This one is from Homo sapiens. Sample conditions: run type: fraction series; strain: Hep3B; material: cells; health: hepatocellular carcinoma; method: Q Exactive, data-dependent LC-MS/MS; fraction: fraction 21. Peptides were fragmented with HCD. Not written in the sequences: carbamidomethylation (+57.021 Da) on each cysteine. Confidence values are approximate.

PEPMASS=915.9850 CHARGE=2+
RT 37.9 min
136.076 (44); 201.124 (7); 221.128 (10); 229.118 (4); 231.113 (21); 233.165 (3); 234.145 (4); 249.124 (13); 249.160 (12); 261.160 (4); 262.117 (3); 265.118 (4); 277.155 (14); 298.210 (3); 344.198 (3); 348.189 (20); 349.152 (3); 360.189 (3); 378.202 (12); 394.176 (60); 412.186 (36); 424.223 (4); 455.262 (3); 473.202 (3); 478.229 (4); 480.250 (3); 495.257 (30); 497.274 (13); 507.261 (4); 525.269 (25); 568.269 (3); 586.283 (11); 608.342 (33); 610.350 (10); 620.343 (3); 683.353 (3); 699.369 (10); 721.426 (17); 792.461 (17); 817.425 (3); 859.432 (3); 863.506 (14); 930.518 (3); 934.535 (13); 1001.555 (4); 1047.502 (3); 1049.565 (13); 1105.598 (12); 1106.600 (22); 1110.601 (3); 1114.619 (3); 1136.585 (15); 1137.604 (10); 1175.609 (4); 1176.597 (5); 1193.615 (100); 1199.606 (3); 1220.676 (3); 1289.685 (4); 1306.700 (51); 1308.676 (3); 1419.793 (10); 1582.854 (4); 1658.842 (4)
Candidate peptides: {"FTYLLGSDAAALLFNSK": "secure, 99%"}
Modified residues: none | Explained intensity: 82% | Protein: Lanosterol 14-alpha demethylase (CYP51A1, Q16850) | Protein's organism: Homo sapiens | Order not fixed by the main ion series: F1-T2, S16-K17
Ion assignments: 136.076 (imm(Y)), 221.128 (a2), 231.113 (b2-H2O), 233.165 (internal LF-CO), 234.145 (y2), 249.124 (b2), 249.160 (internal YL-CO), 261.160 (internal LF), 262.117 (internal FN), 265.118 (internal TY), 277.155 (internal YL), 298.210 (internal ALL), 348.189 (y3), 349.152 (internal FNS), 360.189 (internal TYL-H2O), 378.202 (internal TYL), 394.176 (b3-H2O), 412.186 (b3), 478.229 (y4-NH3), 495.257 (y4), 497.274 (a4), 507.261 (b4-H2O), 525.269 (b4), 608.342 (y5), 620.343 (b5-H2O), 721.426 (y6), 792.461 (y7), 863.506 (y8), 934.535 (y9), 1049.565 (y10), 1136.585 (y11), 1175.609 (y12-H2O), 1176.597 (y12-NH3), 1193.615 (y12), 1289.685 (y13-NH3), 1306.700 (y13), 1419.793 (y14), 1582.854 (y15)